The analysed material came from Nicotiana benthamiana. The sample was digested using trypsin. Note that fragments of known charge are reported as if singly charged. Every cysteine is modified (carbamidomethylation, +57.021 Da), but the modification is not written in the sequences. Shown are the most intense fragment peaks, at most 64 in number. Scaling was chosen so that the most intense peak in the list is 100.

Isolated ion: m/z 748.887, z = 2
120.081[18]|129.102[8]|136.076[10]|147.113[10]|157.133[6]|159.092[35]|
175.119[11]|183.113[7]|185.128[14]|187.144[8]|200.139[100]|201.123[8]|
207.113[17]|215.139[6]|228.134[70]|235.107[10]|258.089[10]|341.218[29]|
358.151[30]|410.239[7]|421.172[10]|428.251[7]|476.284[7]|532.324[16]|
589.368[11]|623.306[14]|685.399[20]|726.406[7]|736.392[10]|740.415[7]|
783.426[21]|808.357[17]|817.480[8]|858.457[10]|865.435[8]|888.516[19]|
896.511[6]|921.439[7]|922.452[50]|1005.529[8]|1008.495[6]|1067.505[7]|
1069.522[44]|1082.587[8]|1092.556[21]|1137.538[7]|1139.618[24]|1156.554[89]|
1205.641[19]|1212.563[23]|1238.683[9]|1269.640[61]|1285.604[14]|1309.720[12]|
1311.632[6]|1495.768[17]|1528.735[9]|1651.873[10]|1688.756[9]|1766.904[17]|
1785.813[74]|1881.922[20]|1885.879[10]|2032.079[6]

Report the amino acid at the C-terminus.
Lysine [K].

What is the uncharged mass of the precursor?
1495.759 Da, obtained as 2 × (m/z − 1.00728).

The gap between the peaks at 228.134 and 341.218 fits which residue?
gap=113.084; residue=leucine or isoleucine (L/I); residue mass=113.084

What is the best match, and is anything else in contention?
NILSFGEISM[Oxidation]EIK (confident, 99%)

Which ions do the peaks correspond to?
* 120.081 = immonium F
* 129.102 = y1-H2O
* 147.113 = y1
* 183.113 = internal-LS-H2O
* 200.139 = a2
* 201.123 = internal-LS
* 207.113 = internal-SF-CO
* 228.134 = b2
* 235.107 = internal-SF
* 341.218 = b3
* 410.239 = b4-H2O
* 421.172 = internal-SFGE
* 428.251 = b4
* 623.306 = y5
* 736.392 = y6
* 858.457 = y8-CH4SO
* 865.435 = y7
* 922.452 = y8
* 1005.529 = y9-CH4SO
* 1069.522 = y9
* 1092.556 = y10-CH4SO
* 1156.554 = y10
* 1205.641 = y11-CH4SO
* 1269.640 = y11